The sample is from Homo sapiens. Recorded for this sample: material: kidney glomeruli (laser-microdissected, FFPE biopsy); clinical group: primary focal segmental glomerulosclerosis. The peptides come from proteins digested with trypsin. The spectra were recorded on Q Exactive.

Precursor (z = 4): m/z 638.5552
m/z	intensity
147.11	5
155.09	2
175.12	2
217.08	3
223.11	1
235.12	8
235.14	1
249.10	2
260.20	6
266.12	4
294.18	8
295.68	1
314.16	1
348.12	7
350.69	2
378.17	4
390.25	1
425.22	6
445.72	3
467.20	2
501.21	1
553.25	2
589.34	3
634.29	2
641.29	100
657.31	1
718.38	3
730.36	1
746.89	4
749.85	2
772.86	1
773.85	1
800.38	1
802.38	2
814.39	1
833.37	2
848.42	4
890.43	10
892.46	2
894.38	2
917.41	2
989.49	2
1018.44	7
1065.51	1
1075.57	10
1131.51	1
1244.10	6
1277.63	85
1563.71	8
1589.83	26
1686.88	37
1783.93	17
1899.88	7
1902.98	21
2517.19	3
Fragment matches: none made
Peptide: no reliable match